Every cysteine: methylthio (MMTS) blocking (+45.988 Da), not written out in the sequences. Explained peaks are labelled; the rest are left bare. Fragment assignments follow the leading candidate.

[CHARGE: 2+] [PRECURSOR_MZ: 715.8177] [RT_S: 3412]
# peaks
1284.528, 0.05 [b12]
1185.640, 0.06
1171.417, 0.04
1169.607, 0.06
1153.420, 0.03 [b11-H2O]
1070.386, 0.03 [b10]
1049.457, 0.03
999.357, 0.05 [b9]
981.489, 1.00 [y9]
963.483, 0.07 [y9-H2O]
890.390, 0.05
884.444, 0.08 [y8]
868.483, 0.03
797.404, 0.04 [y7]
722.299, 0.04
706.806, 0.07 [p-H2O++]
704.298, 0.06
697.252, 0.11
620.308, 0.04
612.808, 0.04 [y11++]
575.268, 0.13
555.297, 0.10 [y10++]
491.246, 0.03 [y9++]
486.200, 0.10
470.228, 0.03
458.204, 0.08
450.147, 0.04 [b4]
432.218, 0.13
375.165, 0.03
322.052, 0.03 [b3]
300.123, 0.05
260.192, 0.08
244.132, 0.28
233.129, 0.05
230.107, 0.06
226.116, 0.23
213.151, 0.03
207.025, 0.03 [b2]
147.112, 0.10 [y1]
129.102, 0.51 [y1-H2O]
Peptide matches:
* GCDKPSSYDATLK (very strong)
Elemental formula: C59H95N15O22S2
Precursor mass error: -0.6 ppm
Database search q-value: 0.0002
Protein: Sushi domain-containing protein (HPBE_LOCUS13571, A0A183FY74)
Location: 18-30
Organism: Heligmosomoides polygyrus
Observed mass: 1429.621 Da
Cleavage: one end was not made by the enzyme

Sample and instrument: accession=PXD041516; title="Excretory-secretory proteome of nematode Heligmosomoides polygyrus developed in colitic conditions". Sample species: Heligmosomoides polygyrus bakeri. Recorded for this sample: material: excretory-secretory products; time: L4 stage (6 days post infection). Protein cleavage by trypsin. Instrument of acquisition: LTQ Orbitrap Elite.